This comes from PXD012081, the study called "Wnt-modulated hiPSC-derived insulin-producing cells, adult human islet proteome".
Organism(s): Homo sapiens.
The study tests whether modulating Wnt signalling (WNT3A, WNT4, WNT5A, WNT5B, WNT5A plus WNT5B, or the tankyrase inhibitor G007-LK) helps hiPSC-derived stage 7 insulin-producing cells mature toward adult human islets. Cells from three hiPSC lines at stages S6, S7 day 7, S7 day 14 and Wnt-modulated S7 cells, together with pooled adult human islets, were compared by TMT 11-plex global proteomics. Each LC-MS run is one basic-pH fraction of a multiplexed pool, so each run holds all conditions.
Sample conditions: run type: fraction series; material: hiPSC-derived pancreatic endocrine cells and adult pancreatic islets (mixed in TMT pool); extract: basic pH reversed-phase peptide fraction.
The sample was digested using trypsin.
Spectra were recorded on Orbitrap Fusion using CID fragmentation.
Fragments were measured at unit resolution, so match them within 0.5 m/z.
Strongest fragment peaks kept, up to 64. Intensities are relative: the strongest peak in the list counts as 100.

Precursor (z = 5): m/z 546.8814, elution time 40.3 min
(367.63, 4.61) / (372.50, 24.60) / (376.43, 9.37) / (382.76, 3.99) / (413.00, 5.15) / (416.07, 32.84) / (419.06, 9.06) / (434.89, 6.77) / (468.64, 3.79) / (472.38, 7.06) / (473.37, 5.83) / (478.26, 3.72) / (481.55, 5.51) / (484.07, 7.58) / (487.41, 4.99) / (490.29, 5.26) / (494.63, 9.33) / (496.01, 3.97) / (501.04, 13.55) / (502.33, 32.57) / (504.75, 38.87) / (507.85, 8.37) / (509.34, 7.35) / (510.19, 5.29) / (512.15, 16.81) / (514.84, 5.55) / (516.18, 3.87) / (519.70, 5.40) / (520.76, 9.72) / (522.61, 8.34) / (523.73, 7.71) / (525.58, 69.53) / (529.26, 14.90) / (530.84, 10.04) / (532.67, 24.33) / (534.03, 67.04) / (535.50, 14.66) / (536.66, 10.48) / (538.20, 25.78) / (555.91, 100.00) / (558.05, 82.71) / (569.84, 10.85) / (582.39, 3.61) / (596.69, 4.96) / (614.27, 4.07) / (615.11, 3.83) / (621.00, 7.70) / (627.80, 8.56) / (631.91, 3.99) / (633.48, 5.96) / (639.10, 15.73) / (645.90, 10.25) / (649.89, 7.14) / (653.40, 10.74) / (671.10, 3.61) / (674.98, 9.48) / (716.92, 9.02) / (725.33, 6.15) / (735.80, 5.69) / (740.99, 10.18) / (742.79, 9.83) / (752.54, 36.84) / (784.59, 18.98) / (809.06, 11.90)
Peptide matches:
1. (+229.16)-HSPTSEPTPPGDALPPVSSPHTHR | 0.90
Mods: a TMT 6/10/11-plex tag on the N-terminus
Chemical formula: C116[13C]4H185N34[15N]O38
Monoisotopic mass: 2729.3724 Da
Share of listed intensity explained: 35%
Cleavages seen: 5 of 23
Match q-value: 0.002
Protein: Epidermal growth factor receptor kinase substrate 8-like protein 2 (EPS8L2, Q9H6S3)
Position in protein: 462-485
Ions assigned: {"y16+++": 555.91, "y10++": 558.05, "b8++": 534.03, "b13++": 752.54, "y15++": 784.59, "b14++": 809.06, "b12++": 716.92, "y12++": 649.89}